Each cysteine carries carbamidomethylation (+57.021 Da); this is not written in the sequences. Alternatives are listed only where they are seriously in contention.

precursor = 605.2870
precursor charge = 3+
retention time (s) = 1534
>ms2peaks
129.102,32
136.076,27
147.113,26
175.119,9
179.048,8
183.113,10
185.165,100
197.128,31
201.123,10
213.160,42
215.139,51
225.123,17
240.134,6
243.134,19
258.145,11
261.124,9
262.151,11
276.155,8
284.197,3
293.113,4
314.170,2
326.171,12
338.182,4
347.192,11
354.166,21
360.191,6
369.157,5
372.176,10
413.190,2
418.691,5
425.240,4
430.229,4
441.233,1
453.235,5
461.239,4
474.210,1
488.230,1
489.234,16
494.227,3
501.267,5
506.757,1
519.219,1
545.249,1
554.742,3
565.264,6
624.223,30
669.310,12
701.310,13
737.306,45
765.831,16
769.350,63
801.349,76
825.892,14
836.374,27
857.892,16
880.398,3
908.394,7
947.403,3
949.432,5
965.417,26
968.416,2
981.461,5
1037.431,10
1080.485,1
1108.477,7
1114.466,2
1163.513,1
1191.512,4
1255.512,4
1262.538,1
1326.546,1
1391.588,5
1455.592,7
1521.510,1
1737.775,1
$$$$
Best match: VLAEMREQYEAM[Oxidation]AEK
Match probability: 0.99
PTMs: oxidation on M12 | Precursor mass error: +0.3 ppm | Share of listed intensity explained: 51% | Bonds covered: 10 of 14 | Residues the ladder does not order: M5-R6, E7-E10
What each peak is:
* 147.113 = y1
* 276.155 = y2
* 347.192 = y3
* 494.227 = y4
* 565.264 = y5
* 1114.466 = y9
* 701.310 = y11^2
* 765.831 = y12^2
* 801.349 = y13^2
* 857.892 = y14^2
* 213.160 = b2
* 284.197 = b3
* 129.102 = y1-18
* 258.145 = y2-18
* 430.229 = y4-64
* 501.267 = y5-64
* 669.310 = y11-64^2
* 769.350 = y13-64^2
* 825.892 = y14-64^2
* 185.165 = a2
* 314.170 = int LAE
* 488.230 = int AEMR
* 545.249 = int MREQ
* 136.076 = Imm-Y

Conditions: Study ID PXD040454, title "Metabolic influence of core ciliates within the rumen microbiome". Species sampled: Capra hircus. Experimental condition: material: rumen fluid. The sample was digested using trypsin. Spectrometer: Q Exactive HF.